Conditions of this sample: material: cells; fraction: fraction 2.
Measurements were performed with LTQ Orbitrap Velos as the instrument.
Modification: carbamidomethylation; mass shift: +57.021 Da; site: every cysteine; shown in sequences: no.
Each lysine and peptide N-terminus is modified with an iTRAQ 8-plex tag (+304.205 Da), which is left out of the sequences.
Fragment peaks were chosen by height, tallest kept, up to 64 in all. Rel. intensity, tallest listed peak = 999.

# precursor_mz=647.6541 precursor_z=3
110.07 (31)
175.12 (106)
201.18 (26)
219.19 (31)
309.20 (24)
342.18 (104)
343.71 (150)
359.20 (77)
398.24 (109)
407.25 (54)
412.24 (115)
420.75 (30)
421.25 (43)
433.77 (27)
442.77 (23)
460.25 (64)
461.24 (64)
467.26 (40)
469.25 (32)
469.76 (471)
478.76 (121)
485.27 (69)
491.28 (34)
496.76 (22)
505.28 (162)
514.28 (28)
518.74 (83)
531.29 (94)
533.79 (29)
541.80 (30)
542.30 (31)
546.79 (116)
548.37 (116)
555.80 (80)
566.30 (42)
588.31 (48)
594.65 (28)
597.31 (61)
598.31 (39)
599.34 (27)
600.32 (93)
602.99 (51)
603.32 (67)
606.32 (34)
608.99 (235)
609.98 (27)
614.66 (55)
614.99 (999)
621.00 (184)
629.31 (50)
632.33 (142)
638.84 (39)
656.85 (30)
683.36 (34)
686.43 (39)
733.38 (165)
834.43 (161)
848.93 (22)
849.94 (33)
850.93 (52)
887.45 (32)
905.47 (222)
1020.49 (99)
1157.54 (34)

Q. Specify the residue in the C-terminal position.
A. Arginine, R.

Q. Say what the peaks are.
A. 175.12 is y1 +R, 359.20 is y3 +PS, 460.25 is y4 +T, 531.29 is y5 +A, 632.33 is y6 +T, 733.38 is y7 +T, 834.43 is y8 +T, 905.47 is y9 +A, 1020.49 is y10 +D, 1157.54 is y11 +H, 309.20 is b3^2 +RVG, 518.74 is b6^2 +S(ph)HD, 342.18 is y3-NH3, 887.45 is y9-H2O, 686.43 is b4-H3PO4, 343.71 is b4-H3PO4^2, 412.24 is b5-H3PO4^2, 469.76 is b6-H3PO4^2, 505.28 is b7-H3PO4^2, 555.80 is b8-H3PO4^2, 606.32 is b9-H3PO4^2, 656.85 is b10-H3PO4^2, 614.99 is prec-H3PO4^3, 110.07 is immonium H

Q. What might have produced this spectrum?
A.
  RVGS(ph)HDATTTATPSR - near certain

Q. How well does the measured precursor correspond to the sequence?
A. With a calculated m/z of 647.6546, the error comes to -0.8 ppm.

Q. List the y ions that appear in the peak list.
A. y1, y3, y4, y5, y6, y7, y8, y9, y10 and y11.

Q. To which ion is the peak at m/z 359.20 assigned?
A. Ion y3 is the peak at m/z 359.20: the last 3 residues (PSR), charge 1+.

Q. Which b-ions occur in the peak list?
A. b3 and b6.